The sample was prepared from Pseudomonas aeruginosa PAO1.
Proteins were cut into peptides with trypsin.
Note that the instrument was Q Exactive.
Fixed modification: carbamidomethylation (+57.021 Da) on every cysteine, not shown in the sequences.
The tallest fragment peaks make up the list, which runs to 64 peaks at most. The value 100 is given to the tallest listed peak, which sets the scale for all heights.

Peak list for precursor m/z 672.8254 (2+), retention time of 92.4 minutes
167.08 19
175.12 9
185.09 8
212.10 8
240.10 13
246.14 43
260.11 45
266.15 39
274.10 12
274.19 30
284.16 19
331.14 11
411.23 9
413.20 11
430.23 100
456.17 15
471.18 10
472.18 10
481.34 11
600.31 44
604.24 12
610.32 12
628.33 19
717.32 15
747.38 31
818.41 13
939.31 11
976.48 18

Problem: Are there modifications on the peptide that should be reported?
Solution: Nope.

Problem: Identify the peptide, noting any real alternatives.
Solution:
  MQASGEIPTPSVQ, probability 99%

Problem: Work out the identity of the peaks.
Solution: 167.08 [int. PS-18] | 185.09 [int. PS] | 246.14 [y2] | 260.11 [b2] | 266.15 [int. PSV-18] | 274.10 [int. SGE] | 284.16 [int. PSV] | 331.14 [b3] | 413.20 [y4-17] | 430.23 [y4] | 604.24 [b6] | 610.32 [y6-18] | 628.33 [y6] | 717.32 [b7]

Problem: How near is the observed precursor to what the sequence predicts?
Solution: Error in ppm: -2.1 (calculated m/z 672.8268).

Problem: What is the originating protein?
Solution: Protein-export protein SecB (secB, Q9HU56), residues 151 to 163.